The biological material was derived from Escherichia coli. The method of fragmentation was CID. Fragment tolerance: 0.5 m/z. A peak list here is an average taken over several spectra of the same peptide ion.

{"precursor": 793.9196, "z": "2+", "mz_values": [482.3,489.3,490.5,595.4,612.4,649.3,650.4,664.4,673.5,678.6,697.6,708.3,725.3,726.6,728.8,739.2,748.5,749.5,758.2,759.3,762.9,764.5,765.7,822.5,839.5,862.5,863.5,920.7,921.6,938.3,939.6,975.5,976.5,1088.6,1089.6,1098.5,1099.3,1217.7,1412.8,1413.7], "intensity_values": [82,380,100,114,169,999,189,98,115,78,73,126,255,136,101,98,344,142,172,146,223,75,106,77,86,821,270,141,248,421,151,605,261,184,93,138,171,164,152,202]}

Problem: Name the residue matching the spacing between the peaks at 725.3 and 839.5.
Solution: Here the gap is 114.2, a match for asparagine (N) with its residue mass of 114.0.

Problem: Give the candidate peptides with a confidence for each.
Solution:
* GALQEILNVC[Carbamidomethyl]SQVR (99%)

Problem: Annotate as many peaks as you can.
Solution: b5-NH3 = 482.3; y4 = 489.3; b6-NH3 = 595.4; b6 = 612.4; y5 = 649.3; y5 13C = 650.4; y11 2+ = 673.5; a7 = 697.6; b7-NH3 = 708.3; b7 = 725.3; y6 = 748.5; y6 13C = 749.5; y13 2+ = 765.7; b8-NH3 = 822.5; b8 = 839.5; y7 = 862.5; y7 13C = 863.5; b9-NH3 = 921.6; b9 = 938.3; y8 = 975.5; y8 13C = 976.5; y9 = 1088.6; y9 13C = 1089.6; b10 = 1098.5; y10 = 1217.7; b13 = 1412.8